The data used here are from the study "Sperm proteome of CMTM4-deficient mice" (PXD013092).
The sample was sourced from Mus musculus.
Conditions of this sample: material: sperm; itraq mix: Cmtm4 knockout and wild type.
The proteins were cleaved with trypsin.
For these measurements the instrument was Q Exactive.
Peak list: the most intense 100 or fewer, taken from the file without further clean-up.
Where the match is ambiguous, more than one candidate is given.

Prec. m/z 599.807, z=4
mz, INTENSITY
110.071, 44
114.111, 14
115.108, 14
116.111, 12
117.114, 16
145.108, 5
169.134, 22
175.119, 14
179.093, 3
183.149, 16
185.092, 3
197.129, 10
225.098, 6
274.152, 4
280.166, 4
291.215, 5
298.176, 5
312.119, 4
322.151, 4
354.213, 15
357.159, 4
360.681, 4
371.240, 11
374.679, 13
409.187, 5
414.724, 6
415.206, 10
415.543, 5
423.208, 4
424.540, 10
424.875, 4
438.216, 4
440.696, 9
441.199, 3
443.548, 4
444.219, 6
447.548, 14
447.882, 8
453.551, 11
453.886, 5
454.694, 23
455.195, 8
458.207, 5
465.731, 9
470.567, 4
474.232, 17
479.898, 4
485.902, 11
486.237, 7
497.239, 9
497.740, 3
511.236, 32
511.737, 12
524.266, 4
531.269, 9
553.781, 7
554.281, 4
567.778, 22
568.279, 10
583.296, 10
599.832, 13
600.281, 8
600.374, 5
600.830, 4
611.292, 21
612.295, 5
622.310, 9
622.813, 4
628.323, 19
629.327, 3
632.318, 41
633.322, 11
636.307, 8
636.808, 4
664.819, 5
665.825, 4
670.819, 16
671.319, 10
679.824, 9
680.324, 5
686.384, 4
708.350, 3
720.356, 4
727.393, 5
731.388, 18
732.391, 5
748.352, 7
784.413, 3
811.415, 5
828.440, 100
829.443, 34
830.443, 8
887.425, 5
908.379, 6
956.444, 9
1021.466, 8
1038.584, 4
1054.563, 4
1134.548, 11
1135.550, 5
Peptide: [iTRAQ4plex]-EAEHHC[Carbamidomethyl]LLHSPIPVTC[Carbamidomethyl]PVR
Chance of being right: 0.99
Calculated mass: 2395.2011 Da; Matched intensity: 76%; Cleavages seen: 17 of 18; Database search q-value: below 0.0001; From protein: Palmitoyl-protein thioesterase ABHD10, mitochondrial (Abhd10, Q6PE15); Position in protein: 215-233; Species: Mus musculus; Neutral mass: 2395.199 Da; Order taken from the database: A2-E3
Labelled peaks:
immonium H: 110.071
reporter: 114.111
reporter: 115.108
reporter: 116.111
reporter: 117.114
tag ion: 145.108
PV-28 internal: 169.134
y1: 175.119
SP internal: 185.092
PV internal: 197.129
HS internal: 225.098
b1: 274.152
SPI-18 internal: 280.166
SPI internal: 298.176
HSP internal: 322.151
y3-17: 354.213
C[Carbamidomethyl]PV internal: 357.159
y3: 371.240
b5^2: 374.679
y7^2: 414.724
b9^3: 424.540
b9^3+i: 424.875
b10^3: 453.551
b10^3+i: 453.886
b6^2: 454.694
b6^2+i: 455.195
PVTC[Carbamidomethyl] internal: 458.207
b3: 474.232
b11^3: 485.902
b11^3+i: 486.237
b7^2: 511.236
b7^2+i: 511.737
HC[Carbamidomethyl]LL internal: 524.266
y4: 531.269
b8^2: 567.778
b8^2+i: 568.279
a4: 583.296
b4: 611.292
b4+i: 612.295
y5: 632.318
y5+i: 633.322
b9^2: 636.307
b9^2+i: 636.808
b10-18^2: 670.819
b10-18^2+i: 671.319
b10^2: 679.824
b10^2+i: 680.324
b17^3: 708.350
a5: 720.356
y6: 731.388
y6+i: 732.391
b5: 748.352
y7-17: 811.415
y7: 828.440
y7+i: 829.443
y7+2i: 830.443
b6: 908.379
b7: 1021.466
y9: 1038.584
b8: 1134.548
b8+i: 1135.550